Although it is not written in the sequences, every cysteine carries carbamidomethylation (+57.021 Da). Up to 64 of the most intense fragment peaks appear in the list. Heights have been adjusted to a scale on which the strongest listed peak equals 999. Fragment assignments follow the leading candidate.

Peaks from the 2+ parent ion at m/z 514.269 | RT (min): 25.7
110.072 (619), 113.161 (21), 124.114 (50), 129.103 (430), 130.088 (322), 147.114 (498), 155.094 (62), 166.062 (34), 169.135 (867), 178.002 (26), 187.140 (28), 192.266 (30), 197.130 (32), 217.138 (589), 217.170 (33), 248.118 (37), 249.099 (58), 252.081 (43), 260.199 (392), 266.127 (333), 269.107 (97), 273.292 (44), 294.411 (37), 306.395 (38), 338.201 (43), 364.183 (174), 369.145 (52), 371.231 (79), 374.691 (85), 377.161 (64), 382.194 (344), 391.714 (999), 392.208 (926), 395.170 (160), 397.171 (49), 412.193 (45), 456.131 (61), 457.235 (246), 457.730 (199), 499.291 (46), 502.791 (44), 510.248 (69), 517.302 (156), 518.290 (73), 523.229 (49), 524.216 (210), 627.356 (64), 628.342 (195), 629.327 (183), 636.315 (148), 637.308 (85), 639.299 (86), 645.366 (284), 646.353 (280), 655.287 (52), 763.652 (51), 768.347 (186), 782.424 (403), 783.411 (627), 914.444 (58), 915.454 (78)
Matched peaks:
  147.11 y1 +K
  260.20 y2 +L
  518.29 y4 +EQ[Deamidated]
  646.35 y5 +Q
  783.41 y6 +H
  392.21 y6^2+
  914.44 y7 +M
  457.73 y7^2+
  382.19 b3 +LMH
  510.25 b4 +Q
  639.30 b5 +E
  768.35 b6 +Q[Deamidated]
  129.10 y1-18
  130.09 y1-17
  371.23 y3-18
  628.34 y5-18
  629.33 y5-17
  364.18 b3-18
  217.14 a2
  266.13 HQ internal
  269.11 MH internal
  377.16 HQE-18 internal
  395.17 HQE internal
  397.17 MHQ internal
  524.22 HQEQ[Deamidated] internal
  110.07 imm. H
Plausible peptides:
* LMHQEQ[Deamidated]LK (prob. 98%)
Bond coverage: 7 of 7; From protein: 3-hydroxyanthranilate 3,4-dioxygenase (HAAO, P46952); Location: 26-33; Neutral mass: 1026.523 Da; Order taken from the database: none

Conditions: The specimen is from Homo sapiens. Proteolysis: trypsin. Acquired with HCD fragmentation.